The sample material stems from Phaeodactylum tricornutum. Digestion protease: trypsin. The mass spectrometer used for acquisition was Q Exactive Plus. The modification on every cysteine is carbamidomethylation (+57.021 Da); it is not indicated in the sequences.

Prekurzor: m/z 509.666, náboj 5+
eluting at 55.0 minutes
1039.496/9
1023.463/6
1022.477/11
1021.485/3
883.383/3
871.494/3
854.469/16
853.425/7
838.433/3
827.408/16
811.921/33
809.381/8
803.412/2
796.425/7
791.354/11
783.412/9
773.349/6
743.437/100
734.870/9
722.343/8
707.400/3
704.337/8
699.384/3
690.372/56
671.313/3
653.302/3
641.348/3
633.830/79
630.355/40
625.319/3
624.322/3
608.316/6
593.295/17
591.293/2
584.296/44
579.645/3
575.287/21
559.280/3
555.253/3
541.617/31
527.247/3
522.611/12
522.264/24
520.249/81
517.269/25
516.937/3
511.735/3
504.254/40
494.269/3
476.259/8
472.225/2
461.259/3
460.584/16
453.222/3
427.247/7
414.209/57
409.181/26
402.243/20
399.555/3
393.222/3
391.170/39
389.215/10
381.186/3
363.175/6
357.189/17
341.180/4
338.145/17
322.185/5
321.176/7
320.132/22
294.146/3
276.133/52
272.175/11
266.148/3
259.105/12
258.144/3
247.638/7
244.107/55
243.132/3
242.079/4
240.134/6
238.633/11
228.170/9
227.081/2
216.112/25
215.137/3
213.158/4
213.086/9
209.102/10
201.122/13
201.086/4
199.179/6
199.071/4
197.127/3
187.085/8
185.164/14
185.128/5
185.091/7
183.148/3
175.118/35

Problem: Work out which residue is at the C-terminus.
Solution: It is arginine (R).

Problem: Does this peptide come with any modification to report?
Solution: No.

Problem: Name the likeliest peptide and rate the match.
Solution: EAHALAESLGWIVKPDGEYFRR [99%]

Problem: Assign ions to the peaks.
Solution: 175.118 y1 +R, 641.348 y4 +YFR, 321.176 y4 2+, 827.408 y6 +GE, 414.209 y6 2+, 1039.496 y8 +PD, 520.249 y8 2+, 584.296 y9 2+ +K, 633.830 y10 2+ +V, 690.372 y11 2+ +I, 460.584 y11 3+, 783.412 y12 2+ +W, 522.611 y12 3+, 811.921 y13 2+ +G, 541.617 y13 3+, 608.316 y15 3+ +SL, 201.086 b2 +EA, 338.145 b3 +H, 409.181 b4 +A, 522.264 b5 +L, 593.295 b6 +A, 722.343 b7 +E, 809.381 b8 +S, 461.259 y3-NH3, 624.322 y4-NH3, 1021.485 y8-H2O, 511.735 y8-NH3 2+, 625.319 y10-NH3 2+, 803.412 y13-NH3 2+, 320.132 b3-H2O, 391.170 b4-H2O, 504.254 b5-H2O, 575.287 b6-H2O, 704.337 b7-H2O, 381.186 a4, 494.269 a5, 185.091 PD-CO internal, 185.128 AL internal, 185.164 IV-CO internal, 201.122 SL internal, 209.102 AH internal, 213.086 PD internal, 213.158 IV internal, 216.112 GW-CO internal, 228.170 VK internal, 240.134 SLG-H2O internal, 244.107 GW internal, 258.144 SLG internal, 322.185 HAL internal, 341.180 KPD internal, 357.189 LGW internal, 393.222 AHAL internal
Apparently also in the isolation window: FQLLDLNR/2 at m/z 509.79, with 276.133 b2, 389.215 b3, 402.243 y3, 517.269 y4, 630.355 y5, 743.437 y6, 871.494 y7